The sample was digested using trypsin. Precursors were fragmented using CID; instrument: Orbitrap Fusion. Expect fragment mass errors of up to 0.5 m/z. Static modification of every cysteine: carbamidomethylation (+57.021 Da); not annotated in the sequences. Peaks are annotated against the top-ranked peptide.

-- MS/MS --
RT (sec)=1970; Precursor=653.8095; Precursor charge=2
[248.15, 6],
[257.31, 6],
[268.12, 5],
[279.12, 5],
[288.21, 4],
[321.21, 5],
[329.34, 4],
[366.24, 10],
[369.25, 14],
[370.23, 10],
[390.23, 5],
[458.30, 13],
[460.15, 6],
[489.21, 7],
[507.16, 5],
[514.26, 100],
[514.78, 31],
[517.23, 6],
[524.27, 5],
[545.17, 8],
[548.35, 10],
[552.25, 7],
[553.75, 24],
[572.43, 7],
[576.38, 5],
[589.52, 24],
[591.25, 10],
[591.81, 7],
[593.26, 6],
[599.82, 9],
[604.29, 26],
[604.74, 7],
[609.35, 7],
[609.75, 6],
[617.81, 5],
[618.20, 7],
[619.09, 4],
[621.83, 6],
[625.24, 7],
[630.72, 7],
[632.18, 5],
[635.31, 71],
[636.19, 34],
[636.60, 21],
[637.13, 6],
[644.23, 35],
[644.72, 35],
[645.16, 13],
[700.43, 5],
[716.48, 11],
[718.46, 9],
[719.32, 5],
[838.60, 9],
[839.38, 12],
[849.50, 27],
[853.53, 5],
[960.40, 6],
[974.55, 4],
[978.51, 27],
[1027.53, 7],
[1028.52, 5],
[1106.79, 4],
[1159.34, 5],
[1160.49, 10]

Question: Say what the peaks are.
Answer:
  589.52 y5
  718.46 y6 +E
  849.50 y7 +M
  978.51 y8 +E
  553.75 y9++ +K
  329.34 b3 +AEK
  458.30 b4 +E
  1160.49 b10
  644.72 prec-H2O++
  719.32 y6 iso1

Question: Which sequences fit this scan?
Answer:
1. AEKEMEEELAK - 99%

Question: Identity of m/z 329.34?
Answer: What appears at m/z 329.34 is b3, namely the first 3 residues (AEK), charge 1+.

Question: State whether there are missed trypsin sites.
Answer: Missed cleavages: 1; C-terminal to K3.

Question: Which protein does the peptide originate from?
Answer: SAM domain-containing protein (AB1Y20_021787, A0AB34JM91), residues 40 to 50.